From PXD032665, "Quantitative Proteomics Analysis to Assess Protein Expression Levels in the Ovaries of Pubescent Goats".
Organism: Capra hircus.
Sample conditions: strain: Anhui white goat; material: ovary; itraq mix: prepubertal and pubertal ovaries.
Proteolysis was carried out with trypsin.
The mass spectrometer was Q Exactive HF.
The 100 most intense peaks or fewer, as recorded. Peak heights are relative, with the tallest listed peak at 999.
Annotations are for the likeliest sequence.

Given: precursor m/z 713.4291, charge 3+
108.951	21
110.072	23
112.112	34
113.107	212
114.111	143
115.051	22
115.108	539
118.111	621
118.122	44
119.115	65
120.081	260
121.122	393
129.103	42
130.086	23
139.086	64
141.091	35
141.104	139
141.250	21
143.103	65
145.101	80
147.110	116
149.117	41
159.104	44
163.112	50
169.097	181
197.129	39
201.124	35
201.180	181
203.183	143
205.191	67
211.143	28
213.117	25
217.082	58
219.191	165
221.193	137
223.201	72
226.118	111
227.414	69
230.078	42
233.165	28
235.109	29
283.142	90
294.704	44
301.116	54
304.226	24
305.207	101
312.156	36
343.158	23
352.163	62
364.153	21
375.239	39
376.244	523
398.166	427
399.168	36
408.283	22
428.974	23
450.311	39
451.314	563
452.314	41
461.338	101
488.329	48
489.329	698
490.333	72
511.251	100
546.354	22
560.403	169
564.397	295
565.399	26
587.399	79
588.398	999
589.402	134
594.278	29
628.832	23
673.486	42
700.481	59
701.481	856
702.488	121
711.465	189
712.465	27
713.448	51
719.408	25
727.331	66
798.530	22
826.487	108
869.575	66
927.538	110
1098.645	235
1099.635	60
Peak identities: 451.314 is y1 | 564.397 is y2 | 711.465 is y3 | 826.487 is y4 | 927.538 is y5 | 376.244 is b1 | 489.329 is b2 | 588.398 is b3 | 701.481 is b4 | 798.530 is b5 | 869.575 is b6 | 1098.645 is b9 | 461.338 is a2 | 560.403 is a3 | 673.486 is a4 | 115.051 is GG internal | 169.097 is PA internal | 211.143 is LP internal | 217.082 is TD internal | 226.118 is PAG internal | 343.158 is GGDL internal | 398.166 is PAGGD internal | 511.251 is PAGGDL internal | 113.107 is tag reporter | 114.111 is tag reporter | 115.108 is tag reporter | 118.111 is tag reporter | 118.122 is tag reporter | 119.115 is tag reporter | 121.122 is tag reporter | 399.168 is PAGGD internal iso1 | 452.314 is y1 iso1 | 490.333 is b2 iso1 | 565.399 is y2 iso1 | 589.402 is b3 iso1 | 702.488 is b4 iso1 | 712.465 is y3 iso1
Possible peptides:
1. [+304.2054]-ALVLPAGGDLTDFLK[+304.2054], 0.99
Monoisotopic mass: 2137.2608 Da
Mass error: +2.2 ppm
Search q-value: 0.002
Neutral mass: 2137.265 Da
Stretches of unproven order: G7-D9